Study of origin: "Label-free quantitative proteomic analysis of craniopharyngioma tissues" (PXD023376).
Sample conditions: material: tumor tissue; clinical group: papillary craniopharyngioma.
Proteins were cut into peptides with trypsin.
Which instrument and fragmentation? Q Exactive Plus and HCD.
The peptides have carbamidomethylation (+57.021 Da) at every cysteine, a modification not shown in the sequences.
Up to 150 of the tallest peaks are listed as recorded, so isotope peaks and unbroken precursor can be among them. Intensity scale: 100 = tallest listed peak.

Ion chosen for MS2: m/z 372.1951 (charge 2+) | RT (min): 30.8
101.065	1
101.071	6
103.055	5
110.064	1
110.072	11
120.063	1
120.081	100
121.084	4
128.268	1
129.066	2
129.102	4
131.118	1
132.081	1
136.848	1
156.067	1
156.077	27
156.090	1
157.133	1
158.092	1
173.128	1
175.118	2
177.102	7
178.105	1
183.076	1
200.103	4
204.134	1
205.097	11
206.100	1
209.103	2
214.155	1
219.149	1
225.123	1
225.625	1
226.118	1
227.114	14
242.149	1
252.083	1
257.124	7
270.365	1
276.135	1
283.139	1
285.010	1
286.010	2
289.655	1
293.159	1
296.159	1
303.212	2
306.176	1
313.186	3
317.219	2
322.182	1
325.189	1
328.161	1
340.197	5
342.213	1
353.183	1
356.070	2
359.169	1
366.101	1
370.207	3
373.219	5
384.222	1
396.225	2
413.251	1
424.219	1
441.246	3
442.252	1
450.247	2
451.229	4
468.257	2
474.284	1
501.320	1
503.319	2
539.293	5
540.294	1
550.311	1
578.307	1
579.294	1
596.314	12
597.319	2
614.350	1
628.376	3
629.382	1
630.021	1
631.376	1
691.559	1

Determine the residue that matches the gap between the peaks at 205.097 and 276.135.
Subtraction gives 71.038, which matches the residue mass of alanine (A) (71.037).

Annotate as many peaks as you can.
- 156.077: y1
- 227.114: y2
- 340.197: y3
- 468.257: y4
- 539.293: y5
- 596.314: y6
- 205.097: b2
- 276.135: b3
- 209.103: y2-18
- 450.247: y4-18
- 451.229: y4-17
- 226.118: y4-17(2+)
- 579.294: y6-17
- 177.102: a2
- 129.066: internal GA
- 200.103: internal AQ
- 214.155: internal QL-28
- 242.149: internal QL
- 257.124: internal GAQ
- 313.186: internal AQL
- 370.207: internal GAQL
- 384.222: internal AQLA
- 101.071: imm Q
- 110.072: imm H
- 120.081: imm F
- 121.084: imm F iso1
- 178.105: a2 iso1
- 206.100: b2 iso1
- 540.294: y5 iso1
- 597.319: y6 iso1

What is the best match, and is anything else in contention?
FGAQLAH (prob. 99%)

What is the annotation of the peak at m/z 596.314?
At m/z 596.314: y6, corresponding to the last 6 residues (GAQLAH), charge 1+.